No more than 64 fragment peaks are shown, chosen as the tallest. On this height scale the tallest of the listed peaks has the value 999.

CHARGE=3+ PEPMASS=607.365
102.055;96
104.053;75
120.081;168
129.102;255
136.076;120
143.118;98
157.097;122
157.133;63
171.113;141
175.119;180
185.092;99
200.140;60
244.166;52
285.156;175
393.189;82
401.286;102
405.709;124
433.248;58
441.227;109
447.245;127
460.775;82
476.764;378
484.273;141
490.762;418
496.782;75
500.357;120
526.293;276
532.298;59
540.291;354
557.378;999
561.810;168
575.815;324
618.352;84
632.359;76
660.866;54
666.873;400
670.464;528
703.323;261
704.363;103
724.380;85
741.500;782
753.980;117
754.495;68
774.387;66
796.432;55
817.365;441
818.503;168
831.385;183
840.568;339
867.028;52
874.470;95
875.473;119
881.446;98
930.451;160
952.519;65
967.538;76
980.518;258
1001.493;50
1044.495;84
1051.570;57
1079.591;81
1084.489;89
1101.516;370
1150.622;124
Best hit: SPEKRPDAVVALGVILR
Match probability: 0.99
Mods: none; Explained intensity: 51%; Protein match: 6,7-dimethyl-8-ribityllumazine synthase (ribH, B2UNE9); Location: 72-88; Organism: Akkermansia muciniphila; Order taken from the database: K4-D7
Marked peaks:
102.055;96 <imm E>
104.053;75 <none>
120.081;168 <none>
129.102;255 <none>
136.076;120 <none>
143.118;98 <none>
157.097;122 <a2>
157.133;63 <none>
171.113;141 <none>
175.119;180 <y1>
185.092;99 <b2>
200.140;60 <none>
244.166;52 <none>
285.156;175 <none>
393.189;82 <none>
401.286;102 <y3>
405.709;124 <b7++>
433.248;58 <none>
441.227;109 <b8++>
447.245;127 <none>
460.775;82 <none>
476.764;378 <none>
484.273;141 <none>
490.762;418 <b9++>
496.782;75 <none>
500.357;120 <y4>
526.293;276 <none>
532.298;59 <none>
540.291;354 <b10++>
557.378;999 <y5>
561.810;168 <none>
575.815;324 <b11++>
618.352;84 <none>
632.359;76 <b12++>
660.866;54 <b13++>
666.873;400 <none>
670.464;528 <y6>
703.323;261 <none>
704.363;103 <none>
724.380;85 <none>
741.500;782 <y7>
753.980;117 <y14++>
754.495;68 <none>
774.387;66 <none>
796.432;55 <none>
817.365;441 <none>
818.503;168 <y15++>
831.385;183 <none>
840.568;339 <y8>
867.028;52 <y16++>
874.470;95 <none>
875.473;119 <none>
881.446;98 <b8>
930.451;160 <none>
952.519;65 <a9>
967.538;76 <none>
980.518;258 <b9>
1001.493;50 <none>
1044.495;84 <none>
1051.570;57 <none>
1079.591;81 <b10>
1084.489;89 <none>
1101.516;370 <none>
1150.622;124 <b11>
Apparently also in the isolation window: IGNLNYFSMR (2+), giving 171.113 b2; 285.156 b3; 393.189 y3; 703.323 y5; 817.365 y6; 930.451 y7; 1044.495 y8; 1101.516 y9

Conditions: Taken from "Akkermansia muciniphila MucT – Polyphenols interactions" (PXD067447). The analysed material came from Akkermansia muciniphila ATCC BAA-835. Sample details: strain: MucT (ATCC BAA-835); material: cells; medium: basal medium; treatment: vehicle control; time: 21 h. Peptides were generated by digestion with trypsin. Mass spectrometer: Orbitrap Exploris 480. Fragmentation method: HCD.